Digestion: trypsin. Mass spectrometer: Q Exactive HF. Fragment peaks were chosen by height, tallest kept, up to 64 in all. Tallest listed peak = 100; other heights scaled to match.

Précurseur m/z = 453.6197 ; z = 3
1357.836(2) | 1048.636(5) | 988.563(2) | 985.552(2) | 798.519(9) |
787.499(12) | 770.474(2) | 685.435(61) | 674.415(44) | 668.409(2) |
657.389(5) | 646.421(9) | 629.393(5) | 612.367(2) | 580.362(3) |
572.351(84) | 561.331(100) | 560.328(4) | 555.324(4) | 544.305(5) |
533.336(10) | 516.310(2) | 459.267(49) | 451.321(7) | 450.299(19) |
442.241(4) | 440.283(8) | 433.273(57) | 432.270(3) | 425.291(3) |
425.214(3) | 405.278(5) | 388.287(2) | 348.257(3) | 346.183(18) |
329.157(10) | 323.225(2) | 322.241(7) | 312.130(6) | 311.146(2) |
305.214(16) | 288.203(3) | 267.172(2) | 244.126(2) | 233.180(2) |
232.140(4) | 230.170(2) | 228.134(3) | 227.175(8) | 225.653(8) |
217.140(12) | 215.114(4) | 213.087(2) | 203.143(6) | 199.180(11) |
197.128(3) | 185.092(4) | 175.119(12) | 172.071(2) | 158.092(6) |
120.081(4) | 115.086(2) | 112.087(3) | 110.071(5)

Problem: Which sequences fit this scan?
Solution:
1. [TMTpro]-QQLLLLNGR	firm, 99%

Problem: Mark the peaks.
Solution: 112.087 = imm(R-NH3) | 158.092 = y1-NH3 | 172.071 = internal-NG | 175.119 = y1 | 199.180 = internal-LL-CO | 215.114 = y2-NH3 | 227.175 = internal-LL | 228.134 = internal-LN | 232.140 = y2 | 305.214 = cleaved tag | 329.157 = y3-NH3 | 346.183 = y3 | 405.278 = a1 | 433.273 = b1 | 442.241 = y4-NH3 | 459.267 = y4 | 533.336 = a2 | 544.305 = b2-NH3 | 555.324 = y5-NH3 | 561.331 = b2 | 572.351 = y5 | 646.421 = a3 | 657.389 = b3-NH3 | 668.409 = y6-NH3 | 674.415 = b3 | 685.435 = y6 | 770.474 = b4-NH3 | 787.499 = b4 | 798.519 = y7

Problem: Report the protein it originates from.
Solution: Spectrin repeat containing nuclear envelope protein 1 (Syne1, A0ABK0LEP2), residues 671 to 679; it is shared, with other genes numbering 2.